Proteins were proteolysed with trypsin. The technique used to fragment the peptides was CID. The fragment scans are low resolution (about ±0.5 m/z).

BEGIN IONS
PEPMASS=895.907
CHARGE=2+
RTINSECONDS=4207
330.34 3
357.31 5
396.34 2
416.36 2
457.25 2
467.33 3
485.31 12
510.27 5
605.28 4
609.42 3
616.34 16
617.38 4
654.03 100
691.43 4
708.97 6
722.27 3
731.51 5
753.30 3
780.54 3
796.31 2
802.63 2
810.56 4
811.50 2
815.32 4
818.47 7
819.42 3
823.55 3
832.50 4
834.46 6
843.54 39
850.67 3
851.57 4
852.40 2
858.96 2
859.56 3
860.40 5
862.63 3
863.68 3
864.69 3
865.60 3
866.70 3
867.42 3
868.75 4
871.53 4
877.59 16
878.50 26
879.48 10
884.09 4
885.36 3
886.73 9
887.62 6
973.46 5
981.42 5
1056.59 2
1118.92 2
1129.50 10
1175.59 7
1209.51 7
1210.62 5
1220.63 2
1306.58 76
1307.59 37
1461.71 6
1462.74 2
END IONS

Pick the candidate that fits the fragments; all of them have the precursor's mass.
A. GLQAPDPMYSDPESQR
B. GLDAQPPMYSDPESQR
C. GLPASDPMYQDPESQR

Answer: B, GLDAQPPMYSDPESQR. Ion matches (b and y): 11 for A, 15 for B and 6 for C.

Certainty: 99%
Peak labels:
b4+ 357.31
a5+ 457.25
b5-H2O+ 467.33
b5+ 485.31
y10++ 605.28
y5+ 616.34
y5+ 13C 617.38
y11++ 654.03
y6+ 731.51
b8+ 810.56
b8+ 13C 811.50
y7+ 818.47
y7+ 13C 819.42
y15++ 867.42
p-H2O++ 886.73
b9+ 973.46
y8+ 981.42
b11+ 1175.59
y10+ 1209.51
y10+ 13C 1210.62
y11+ 1306.58
y11+ 13C 1307.59